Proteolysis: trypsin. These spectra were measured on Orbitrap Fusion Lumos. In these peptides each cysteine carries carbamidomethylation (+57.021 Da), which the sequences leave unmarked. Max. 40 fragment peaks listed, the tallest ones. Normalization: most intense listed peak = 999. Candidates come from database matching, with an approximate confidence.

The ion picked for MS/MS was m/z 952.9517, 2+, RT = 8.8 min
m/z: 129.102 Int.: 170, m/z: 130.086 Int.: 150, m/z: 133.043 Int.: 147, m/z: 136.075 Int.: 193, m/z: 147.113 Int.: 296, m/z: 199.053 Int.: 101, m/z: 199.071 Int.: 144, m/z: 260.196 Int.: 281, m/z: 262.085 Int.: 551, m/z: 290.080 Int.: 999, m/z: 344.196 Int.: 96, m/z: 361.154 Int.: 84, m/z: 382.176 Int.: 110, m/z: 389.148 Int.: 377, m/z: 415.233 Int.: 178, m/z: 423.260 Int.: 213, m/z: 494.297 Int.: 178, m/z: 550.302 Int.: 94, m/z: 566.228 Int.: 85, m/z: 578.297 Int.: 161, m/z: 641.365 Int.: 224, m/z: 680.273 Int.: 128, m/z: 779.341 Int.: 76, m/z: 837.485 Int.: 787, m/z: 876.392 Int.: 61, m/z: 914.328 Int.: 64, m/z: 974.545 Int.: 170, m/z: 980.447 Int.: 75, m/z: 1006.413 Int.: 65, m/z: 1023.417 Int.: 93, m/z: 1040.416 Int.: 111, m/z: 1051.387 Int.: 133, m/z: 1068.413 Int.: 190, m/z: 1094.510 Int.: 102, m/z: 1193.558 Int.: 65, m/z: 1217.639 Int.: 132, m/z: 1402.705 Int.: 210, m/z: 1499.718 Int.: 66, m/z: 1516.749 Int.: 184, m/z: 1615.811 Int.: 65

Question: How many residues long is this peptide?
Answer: Residue count: 16.

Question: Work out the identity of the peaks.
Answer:
147.113 → y1
260.196 → y2
423.260 → y3
494.297 → y4
641.365 → y5
837.485 → y7
974.545 → y8
1217.639 → y10
1402.705 → y12
1516.749 → y13
1615.811 → y14
290.080 → b2
389.148 → b3
1068.413 → b9
129.102 → y1-H2O
130.086 → y1-NH3
1499.718 → y13-NH3
914.328 → b8-NH3
1051.387 → b9-NH3
133.043 → a1
262.085 → a2
361.154 → a3
1040.416 → a9
344.196 → int(PVF)
382.176 → int(FAY)
415.233 → int(PVFA)
578.297 → int(PVFAY)
136.075 → immonium Y

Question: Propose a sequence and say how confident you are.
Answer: CEVNGQNEHPVFAYLK
Confidence in the match: almost certain, 99%